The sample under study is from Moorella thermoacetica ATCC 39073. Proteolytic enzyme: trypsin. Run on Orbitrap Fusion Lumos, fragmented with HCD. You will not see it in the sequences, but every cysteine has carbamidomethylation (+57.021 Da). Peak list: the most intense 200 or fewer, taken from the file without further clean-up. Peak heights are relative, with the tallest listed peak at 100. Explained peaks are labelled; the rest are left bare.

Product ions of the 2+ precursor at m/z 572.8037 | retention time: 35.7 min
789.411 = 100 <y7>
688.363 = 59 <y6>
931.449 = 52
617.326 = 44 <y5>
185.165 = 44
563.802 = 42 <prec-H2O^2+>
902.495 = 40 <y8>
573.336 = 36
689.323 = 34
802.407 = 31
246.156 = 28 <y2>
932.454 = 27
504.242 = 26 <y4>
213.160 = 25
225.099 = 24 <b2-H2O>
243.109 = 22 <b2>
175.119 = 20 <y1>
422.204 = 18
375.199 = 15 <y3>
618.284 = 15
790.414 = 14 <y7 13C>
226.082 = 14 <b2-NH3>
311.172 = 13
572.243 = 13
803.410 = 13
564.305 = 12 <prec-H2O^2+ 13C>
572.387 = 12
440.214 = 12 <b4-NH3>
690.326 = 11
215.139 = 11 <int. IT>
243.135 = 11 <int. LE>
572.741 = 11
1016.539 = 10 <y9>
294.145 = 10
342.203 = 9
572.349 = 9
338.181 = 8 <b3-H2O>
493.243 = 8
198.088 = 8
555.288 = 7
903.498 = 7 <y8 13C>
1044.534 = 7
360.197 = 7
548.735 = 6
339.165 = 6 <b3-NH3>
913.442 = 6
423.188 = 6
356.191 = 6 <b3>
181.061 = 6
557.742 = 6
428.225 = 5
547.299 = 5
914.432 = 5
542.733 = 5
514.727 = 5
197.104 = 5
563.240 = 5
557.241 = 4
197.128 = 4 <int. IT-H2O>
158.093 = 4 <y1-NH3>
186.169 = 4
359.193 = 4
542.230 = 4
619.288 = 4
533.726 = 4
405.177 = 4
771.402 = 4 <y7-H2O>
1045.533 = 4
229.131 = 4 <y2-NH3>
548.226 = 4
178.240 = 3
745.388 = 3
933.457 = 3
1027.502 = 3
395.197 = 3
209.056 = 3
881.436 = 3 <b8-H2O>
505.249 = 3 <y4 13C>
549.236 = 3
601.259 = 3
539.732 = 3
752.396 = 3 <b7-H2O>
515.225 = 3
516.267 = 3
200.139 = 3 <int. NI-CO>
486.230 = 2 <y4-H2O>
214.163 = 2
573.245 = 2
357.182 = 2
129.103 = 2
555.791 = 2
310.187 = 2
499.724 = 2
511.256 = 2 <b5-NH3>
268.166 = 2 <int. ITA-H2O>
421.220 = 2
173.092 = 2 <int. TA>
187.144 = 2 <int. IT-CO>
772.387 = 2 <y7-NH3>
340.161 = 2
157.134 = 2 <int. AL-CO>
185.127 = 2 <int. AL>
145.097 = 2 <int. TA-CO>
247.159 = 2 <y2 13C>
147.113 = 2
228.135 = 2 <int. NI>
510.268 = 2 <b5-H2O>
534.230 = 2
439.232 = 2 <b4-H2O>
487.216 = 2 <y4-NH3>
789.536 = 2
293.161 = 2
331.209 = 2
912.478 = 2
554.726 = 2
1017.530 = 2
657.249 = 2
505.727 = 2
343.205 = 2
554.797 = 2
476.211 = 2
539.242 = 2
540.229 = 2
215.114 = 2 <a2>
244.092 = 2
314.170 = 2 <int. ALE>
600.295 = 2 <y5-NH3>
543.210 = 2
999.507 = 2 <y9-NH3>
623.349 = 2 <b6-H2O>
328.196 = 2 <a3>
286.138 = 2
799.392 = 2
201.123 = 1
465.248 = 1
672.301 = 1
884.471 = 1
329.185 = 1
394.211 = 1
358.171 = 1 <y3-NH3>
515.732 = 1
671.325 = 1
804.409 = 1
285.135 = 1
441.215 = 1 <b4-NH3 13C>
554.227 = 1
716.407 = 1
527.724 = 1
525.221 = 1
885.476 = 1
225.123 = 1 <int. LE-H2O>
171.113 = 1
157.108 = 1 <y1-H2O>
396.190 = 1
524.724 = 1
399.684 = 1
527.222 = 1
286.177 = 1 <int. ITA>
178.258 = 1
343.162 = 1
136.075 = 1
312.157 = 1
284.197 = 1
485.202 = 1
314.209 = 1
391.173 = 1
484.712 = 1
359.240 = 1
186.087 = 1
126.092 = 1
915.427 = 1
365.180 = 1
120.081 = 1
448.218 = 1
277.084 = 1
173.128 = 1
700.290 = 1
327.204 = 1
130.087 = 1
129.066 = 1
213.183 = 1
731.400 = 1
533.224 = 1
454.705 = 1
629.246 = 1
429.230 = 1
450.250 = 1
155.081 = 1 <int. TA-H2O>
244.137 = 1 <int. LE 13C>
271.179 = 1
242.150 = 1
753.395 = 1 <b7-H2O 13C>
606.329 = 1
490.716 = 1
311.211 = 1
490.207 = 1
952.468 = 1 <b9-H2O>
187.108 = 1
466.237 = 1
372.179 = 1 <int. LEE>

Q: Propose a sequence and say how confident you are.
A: QNITALEEAR
Assignment confidence: confident